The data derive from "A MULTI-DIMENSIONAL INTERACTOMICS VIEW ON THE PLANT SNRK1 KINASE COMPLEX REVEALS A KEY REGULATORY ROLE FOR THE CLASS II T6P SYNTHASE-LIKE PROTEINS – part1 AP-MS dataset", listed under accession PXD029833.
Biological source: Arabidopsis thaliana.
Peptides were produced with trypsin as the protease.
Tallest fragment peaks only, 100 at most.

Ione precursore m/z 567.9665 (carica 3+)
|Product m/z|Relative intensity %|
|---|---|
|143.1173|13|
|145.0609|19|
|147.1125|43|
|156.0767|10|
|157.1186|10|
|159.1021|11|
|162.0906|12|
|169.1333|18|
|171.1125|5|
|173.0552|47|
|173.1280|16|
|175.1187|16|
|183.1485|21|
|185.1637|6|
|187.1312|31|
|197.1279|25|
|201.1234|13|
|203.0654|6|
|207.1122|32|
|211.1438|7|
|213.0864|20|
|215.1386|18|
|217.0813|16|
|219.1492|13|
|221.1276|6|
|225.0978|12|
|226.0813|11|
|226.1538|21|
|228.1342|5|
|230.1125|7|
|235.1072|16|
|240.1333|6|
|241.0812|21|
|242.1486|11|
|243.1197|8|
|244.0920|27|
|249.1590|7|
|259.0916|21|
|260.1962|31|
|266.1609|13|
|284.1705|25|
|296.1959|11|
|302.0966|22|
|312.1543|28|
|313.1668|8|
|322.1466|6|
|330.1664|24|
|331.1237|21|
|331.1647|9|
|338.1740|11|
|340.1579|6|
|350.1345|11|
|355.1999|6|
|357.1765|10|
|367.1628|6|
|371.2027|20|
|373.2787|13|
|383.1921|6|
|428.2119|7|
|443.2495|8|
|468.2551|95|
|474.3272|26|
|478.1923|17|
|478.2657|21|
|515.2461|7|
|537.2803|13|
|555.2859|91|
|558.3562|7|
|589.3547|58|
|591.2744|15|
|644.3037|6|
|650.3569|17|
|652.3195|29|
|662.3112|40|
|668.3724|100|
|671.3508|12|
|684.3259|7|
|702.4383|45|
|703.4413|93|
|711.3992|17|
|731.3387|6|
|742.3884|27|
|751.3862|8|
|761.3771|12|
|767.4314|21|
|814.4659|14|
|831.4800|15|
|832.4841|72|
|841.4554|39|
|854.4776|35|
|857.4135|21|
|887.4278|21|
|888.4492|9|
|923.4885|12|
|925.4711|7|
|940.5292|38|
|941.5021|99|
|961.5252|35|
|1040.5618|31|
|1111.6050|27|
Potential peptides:
1. FSDQLAVSSVLSPSHK | 0.99
Modifications: none
Molecular formula: C75H120N20O25
Calculated mass: 1700.8733 Da
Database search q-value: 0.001
Neutral mass: 1700.878 Da
Order not shown by the fragments: F1-S2
Fragment ions: 147.1125 y1 | 284.1705 y2 | 371.2027 y3 | 468.2551 y4 | 555.2859 y5 | 668.3724 y6 | 767.4314 y7 | 854.4776 y8 | 941.5021 y9 | 1040.5618 y10 | 1111.6050 y11 | 235.1072 b2 | 350.1345 b3 | 478.1923 b4 | 591.2744 b5 | 662.3112 b6 | 761.3771 b7 | 266.1609 y2-H2O | 537.2803 y5-H2O | 650.3569 y6-H2O | 923.4885 y9-H2O | 644.3037 b6-H2O | 207.1122 a2 | 331.1237 internal SDQ | 357.1765 internal DQL | 428.2119 internal DQLA
Likely also present: GDEELDTLIK/2 at m/z 566.79, with 173.0552 b2 | 260.1962 y2 | 302.0966 b3 | 373.2787 y3 | 474.3272 y4 | 589.3547 y5 | 702.4383 y6 | 831.4800 y7